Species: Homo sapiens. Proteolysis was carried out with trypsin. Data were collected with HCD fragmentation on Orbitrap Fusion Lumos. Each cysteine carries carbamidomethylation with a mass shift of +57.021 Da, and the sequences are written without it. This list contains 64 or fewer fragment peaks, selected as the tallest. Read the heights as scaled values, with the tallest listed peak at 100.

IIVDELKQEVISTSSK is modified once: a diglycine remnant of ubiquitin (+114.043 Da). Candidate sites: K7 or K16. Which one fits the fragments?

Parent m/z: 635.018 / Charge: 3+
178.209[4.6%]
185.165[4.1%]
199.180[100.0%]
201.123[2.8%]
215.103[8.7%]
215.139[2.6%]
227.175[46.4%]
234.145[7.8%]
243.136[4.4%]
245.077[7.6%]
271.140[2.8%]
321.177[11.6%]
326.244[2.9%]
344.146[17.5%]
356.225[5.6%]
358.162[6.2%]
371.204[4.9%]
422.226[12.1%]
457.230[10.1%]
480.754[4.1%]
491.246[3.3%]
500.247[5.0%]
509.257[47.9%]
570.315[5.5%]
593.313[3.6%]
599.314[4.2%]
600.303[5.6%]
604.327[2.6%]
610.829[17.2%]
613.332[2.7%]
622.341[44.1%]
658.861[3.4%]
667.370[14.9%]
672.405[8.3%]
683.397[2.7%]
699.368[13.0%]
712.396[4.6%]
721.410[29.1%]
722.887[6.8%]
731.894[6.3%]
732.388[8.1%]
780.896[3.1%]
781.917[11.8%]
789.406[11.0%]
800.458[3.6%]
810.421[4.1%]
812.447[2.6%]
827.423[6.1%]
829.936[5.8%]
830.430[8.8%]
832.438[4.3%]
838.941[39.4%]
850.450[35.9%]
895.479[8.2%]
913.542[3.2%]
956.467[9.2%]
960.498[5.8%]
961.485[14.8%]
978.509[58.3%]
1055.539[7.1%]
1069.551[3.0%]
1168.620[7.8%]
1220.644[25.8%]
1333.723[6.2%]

The modification resides on K7; written in full, IIVDELK[GG]QEVISTSSK. Judged by y5 at 509.257, y6 at 622.341 and y9 at 978.509, the fit is to K7 and not to K16.

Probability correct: 0.99
What each peak is: a2 (199.180); int. IS (201.123); int. VD (215.103); int. EL-CO (215.139); b2 (227.175); y2 (234.145); int. EL (243.136); int. DE (245.077); y3 (321.177); b3 (326.244); int. VDE (344.146); int. DEL (358.162); int. K[GG]Q (371.204); y4 (422.226); int. IVDE (457.230); y9-H2O++ (480.754); y5-H2O (491.246); int. K[GG]QE (500.247); y5 (509.257); b5 (570.315); int. K[GG]QEV (599.314); int. DELK[GG] (600.303); y6-H2O (604.327); y10++ (610.829); int. ELK[GG]Q (613.332); y6 (622.341); y11-NH3++ (658.861); y11++ (667.370); b6 (683.397); y7 (721.410); y12-H2O++ (722.887); y12++ (731.894); y13-NH3++ (780.896); y13++ (789.406); y14-H2O++ (829.936); y14-NH3++ (830.430); y8-H2O (832.438); y14++ (838.941); y8 (850.450); y15++ (895.479); y9-H2O (960.498); y9-NH3 (961.485); y9 (978.509); y10 (1220.644); y11 (1333.723)